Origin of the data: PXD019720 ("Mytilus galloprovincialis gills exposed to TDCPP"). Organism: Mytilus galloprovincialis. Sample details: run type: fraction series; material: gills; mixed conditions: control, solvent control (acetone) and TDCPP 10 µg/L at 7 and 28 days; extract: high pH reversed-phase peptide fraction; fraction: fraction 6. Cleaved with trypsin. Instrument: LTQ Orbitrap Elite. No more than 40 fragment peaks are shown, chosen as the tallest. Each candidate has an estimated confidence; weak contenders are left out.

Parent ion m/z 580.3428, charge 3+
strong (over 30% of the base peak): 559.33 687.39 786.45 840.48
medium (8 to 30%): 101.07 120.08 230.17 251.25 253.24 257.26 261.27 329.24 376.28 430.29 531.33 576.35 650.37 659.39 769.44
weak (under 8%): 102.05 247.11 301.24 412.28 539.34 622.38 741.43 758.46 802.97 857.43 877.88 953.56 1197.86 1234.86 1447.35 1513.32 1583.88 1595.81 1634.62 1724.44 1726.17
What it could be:
1. [TMT6plex]-VTEQVLAFT[Dehydrated]YK[TMT6plex] (90%)
Elemental formula: C77[13C]8H133N15[15N]2O21 | Calculated monoisotopic mass: 1738.0071 Da | Precursor mass error: -0.3 ppm | Matched intensity: 71% | Measured neutral mass: 1738.007 Da
Ion assignments:
  687.39 b4
  559.33 b3
  840.48 y5
  786.45 b5
  769.44 y4
  659.39 a4
  230.17 intact tag
  120.08 immonium F
  376.28 y1
  329.24 b1
  430.29 b2
  531.33 a3
  101.07 immonium Q
  953.56 y6
  758.46 a5
  539.34 y2
  622.38 y3
  102.05 immonium E
  301.24 a1
  247.11 int. T[Dehydrated]Y
  412.28 b2-18